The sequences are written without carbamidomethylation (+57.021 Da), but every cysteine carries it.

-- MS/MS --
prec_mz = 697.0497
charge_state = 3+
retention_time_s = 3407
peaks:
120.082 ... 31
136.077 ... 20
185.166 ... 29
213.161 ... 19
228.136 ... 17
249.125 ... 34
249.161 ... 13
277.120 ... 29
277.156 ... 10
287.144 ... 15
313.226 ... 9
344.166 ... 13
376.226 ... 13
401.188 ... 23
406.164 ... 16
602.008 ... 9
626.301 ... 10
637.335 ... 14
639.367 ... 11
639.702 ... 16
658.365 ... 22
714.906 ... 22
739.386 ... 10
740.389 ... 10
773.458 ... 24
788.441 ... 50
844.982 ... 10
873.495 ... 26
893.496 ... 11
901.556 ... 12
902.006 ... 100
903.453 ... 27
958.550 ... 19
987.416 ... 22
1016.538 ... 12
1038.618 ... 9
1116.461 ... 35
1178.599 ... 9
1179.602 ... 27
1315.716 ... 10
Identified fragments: 120.082 -> imm(F) | 136.077 -> imm(Y) | 185.166 -> internal-VL-CO | 213.161 -> internal-VL | 228.136 -> internal-IGG | 249.161 -> internal-IY-CO | 277.156 -> internal-IY | 287.144 -> b2 | 344.166 -> b3 | 401.188 -> b4 | 639.367 -> y17³⁺ | 639.702 -> y17³⁺ iso1 | 658.365 -> y11²⁺ | 714.906 -> y12²⁺ | 773.458 -> y7 | 788.441 -> y13²⁺ | 844.982 -> y14²⁺ | 873.495 -> y15²⁺ | 893.496 -> y16-NH3²⁺ | 901.556 -> y8 | 902.006 -> y16²⁺ | 958.550 -> y17²⁺ | 1038.618 -> y9 | 1315.716 -> y11
Putative peptide: [Acetyl]-MIGGLFIYNHKGEVLISR (confidence 99%)
Elemental formula: C96H153N25O25S; Theoretical neutral mass: 2088.1190 Da; Precursor error: +3.9 ppm; Explained intensity: 65%; Bond coverage: 10 of 17; Protein's organism: Homo sapiens; Observed mass: 2088.127 Da; Residues whose order the peaks leave open: Y8-N9, G12-R18

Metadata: The origin of the sample is Homo sapiens. The digestion used trypsin. Fragmentation mode: HCD.